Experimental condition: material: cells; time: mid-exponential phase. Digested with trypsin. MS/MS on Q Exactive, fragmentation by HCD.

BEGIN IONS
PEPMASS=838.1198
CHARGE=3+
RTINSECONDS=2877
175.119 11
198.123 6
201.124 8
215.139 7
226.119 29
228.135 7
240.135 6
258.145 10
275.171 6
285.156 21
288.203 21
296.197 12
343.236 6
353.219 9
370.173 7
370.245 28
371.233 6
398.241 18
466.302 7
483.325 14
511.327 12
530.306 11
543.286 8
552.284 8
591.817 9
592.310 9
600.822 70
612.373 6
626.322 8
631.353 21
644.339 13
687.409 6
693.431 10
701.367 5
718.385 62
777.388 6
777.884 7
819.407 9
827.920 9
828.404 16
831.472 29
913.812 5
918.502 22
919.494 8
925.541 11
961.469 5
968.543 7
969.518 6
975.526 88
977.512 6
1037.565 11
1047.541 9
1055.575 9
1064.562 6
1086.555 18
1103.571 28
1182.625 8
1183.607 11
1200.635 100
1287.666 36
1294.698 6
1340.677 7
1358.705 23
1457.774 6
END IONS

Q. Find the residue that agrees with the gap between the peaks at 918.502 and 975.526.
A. Taking the difference yields 57.024, in agreement with glycine (G), residue mass 57.021.

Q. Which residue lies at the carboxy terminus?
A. Arginine [R].

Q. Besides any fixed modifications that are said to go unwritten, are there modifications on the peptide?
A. No reportable modification.

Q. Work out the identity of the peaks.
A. 175.119 -> y1 | 198.123 -> int. PQ-CO | 201.124 -> int. TV | 215.139 -> int. IT | 226.119 -> int. PQ | 228.135 -> b3 | 240.135 -> int. ASV-H2O | 258.145 -> int. ASV | 285.156 -> b4 | 288.203 -> y2 | 370.173 -> int. SPQG | 370.245 -> a5 | 398.241 -> b5 | 511.327 -> b6 | 530.306 -> y4 | 543.286 -> y10-H2O²⁺ | 591.817 -> y11-H2O²⁺ | 592.310 -> y11-NH3²⁺ | 600.822 -> y11²⁺ | 612.373 -> b7 | 631.353 -> y5 | 644.339 -> y12²⁺ | 693.431 -> b8-H2O | 718.385 -> y6 | 831.472 -> y7 | 918.502 -> y8 | 968.543 -> b11 | 975.526 -> y9 | 1037.565 -> b12-H2O | 1055.575 -> b12 | 1086.555 -> y10-NH3 | 1182.625 -> y11-H2O | 1183.607 -> y11-NH3 | 1200.635 -> y11 | 1287.666 -> y12 | 1294.698 -> b15-H2O | 1358.705 -> y13 | 1457.774 -> y14

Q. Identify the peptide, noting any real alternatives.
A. GGIGLITVEGASVASPQGSLSTNQLR [99%]